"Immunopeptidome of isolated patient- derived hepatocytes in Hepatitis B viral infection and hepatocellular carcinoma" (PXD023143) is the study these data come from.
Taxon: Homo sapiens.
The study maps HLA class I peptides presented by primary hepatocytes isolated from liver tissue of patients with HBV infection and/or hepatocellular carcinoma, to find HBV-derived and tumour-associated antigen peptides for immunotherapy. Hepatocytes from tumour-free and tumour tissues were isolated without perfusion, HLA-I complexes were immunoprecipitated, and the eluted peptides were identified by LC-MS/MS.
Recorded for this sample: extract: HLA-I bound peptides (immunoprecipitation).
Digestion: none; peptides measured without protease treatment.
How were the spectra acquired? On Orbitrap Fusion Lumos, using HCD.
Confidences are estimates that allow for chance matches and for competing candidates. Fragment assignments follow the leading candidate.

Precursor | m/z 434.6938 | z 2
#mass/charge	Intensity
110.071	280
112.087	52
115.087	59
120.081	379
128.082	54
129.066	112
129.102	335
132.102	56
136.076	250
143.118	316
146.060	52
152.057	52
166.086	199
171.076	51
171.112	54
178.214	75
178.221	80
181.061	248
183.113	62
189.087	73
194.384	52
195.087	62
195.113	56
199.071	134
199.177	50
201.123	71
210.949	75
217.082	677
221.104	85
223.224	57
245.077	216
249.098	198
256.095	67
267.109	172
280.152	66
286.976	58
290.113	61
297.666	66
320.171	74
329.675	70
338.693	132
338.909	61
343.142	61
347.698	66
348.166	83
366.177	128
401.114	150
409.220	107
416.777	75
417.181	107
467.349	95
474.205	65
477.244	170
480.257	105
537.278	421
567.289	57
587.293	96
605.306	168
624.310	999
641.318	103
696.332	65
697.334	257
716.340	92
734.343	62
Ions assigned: Imm-R-NH3 = 112.087 | Imm-F = 120.081 | y1 = 166.086 | a2 = 217.082 | b2 = 245.077 | y3 = 409.220 | y4 = 480.257 | y5 = 537.278 | y6 = 624.310
Best match: DESGASRF
Probability: 99%
Not ruled out: none
Modified residues: none; Elemental formula: C35H53N11O15; Calculated mass: 867.3723 Da; Explained intensity: 35%; Cleavages seen: 5 of 7; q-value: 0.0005; Observed mass: 867.373 Da; Order not fixed by the main ion series: D1-E2, S6-R7